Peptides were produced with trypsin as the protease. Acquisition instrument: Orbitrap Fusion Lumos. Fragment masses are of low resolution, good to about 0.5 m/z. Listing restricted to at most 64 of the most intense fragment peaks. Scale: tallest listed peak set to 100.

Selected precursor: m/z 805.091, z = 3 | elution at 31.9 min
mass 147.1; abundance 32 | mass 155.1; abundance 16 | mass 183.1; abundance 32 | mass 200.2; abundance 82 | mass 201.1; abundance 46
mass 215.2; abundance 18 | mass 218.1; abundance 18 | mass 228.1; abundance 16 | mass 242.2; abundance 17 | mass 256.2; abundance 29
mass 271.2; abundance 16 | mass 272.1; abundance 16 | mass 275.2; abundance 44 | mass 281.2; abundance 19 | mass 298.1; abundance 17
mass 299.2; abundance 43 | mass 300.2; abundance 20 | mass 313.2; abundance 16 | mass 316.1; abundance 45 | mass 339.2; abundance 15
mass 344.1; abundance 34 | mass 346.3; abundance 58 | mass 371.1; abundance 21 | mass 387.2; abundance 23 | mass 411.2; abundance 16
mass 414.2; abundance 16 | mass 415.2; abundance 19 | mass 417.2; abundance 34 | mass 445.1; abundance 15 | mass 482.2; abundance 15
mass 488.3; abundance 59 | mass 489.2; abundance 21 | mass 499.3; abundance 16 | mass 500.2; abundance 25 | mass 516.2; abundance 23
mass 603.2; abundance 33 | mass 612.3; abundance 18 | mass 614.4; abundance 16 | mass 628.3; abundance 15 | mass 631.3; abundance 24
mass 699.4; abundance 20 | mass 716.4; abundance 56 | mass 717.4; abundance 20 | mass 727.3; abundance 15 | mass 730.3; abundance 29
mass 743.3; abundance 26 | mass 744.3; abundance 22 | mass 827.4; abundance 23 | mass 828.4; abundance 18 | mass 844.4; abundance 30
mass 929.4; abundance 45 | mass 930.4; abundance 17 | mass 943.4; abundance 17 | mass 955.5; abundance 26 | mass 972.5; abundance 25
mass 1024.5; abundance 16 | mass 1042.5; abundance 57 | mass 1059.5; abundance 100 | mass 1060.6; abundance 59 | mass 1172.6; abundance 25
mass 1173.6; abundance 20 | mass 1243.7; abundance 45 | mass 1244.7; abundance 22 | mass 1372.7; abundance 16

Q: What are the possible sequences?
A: AKVDEAEADIKAISQQLDAAAGAK
Conf.: confident

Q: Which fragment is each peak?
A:
147.1: y1
183.1: b2-17
200.2: b2
218.1: y2
271.2: a3
275.2: y3
281.2: b3-18
299.2: b3
346.3: y4
414.2: b4
417.2: y5
488.3: y6
489.2: y6 iso1
603.2: y7
612.3: b12-18^2
614.4: b6
699.4: y8-17
716.4: y8
717.4: y8 iso1
743.3: b7 or y15^2
844.4: y9
929.4: b9
930.4: b9 iso1
955.5: y10-17
972.5: y10
1024.5: b10-18
1042.5: b10
1059.5: y11
1060.6: y11 iso1
1172.6: y12
1173.6: y12 iso1
1243.7: y13
1244.7: y13 iso1

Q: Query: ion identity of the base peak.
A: m/z 1059.5 is labelled y11, which refers to the last 11 residues (SQQLDAAAGAK), charge 1+.

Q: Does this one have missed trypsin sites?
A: 2 missed, following K2 and K11.

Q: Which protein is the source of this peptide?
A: Plastid lipid-associated protein/fibrillin conserved domain-containing protein (CHLRE_07g325736v5, A0A2K3DJF7), residues 472 to 495.

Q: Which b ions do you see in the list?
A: b2, b3, b4, b6, b9 and b10.